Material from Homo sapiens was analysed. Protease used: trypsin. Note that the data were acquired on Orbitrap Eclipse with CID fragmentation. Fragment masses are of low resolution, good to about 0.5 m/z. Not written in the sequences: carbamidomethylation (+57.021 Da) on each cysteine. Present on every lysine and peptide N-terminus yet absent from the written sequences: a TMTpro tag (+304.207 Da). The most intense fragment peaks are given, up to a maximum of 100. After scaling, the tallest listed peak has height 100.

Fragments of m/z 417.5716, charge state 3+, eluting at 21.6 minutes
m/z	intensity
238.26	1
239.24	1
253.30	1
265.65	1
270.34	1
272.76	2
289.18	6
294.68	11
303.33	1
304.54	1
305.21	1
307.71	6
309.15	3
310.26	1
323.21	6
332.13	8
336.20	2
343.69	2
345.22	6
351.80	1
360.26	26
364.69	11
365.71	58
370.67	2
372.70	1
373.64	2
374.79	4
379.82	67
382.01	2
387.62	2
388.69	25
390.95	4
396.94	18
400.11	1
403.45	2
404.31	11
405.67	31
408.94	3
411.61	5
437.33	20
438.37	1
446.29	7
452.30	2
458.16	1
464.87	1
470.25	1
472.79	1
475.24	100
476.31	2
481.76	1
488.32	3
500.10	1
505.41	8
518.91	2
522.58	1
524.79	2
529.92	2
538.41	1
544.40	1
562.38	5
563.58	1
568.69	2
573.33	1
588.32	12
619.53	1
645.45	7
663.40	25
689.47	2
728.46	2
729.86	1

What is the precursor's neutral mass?
1249.693 Da, calculated as (m/z − 1.00728) × 3.

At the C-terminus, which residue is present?
Arginine [R].

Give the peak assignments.
289.18 is y2+ | 360.26 is y3+ | 475.24 is y4+ | 588.32 is y5+ | 294.68 is y5++ | 345.22 is y6++ | 373.64 is y7++ | 404.31 is b1+ | 505.41 is b2+ | 562.38 is b3+ | 663.40 is b4+ | 332.13 is b4++ | 388.69 is b5++ | 446.29 is b6++ | 364.69 is y7-H2O++ | 645.45 is b4-H2O+ | 323.21 is b4-H2O++ | 379.82 is b5-H2O++ | 437.33 is b6-H2O++ | 476.31 is y4+ 13C | 563.58 is b3+ 13C

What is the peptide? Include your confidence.
VTGTLDANR
Chance of being right: 99%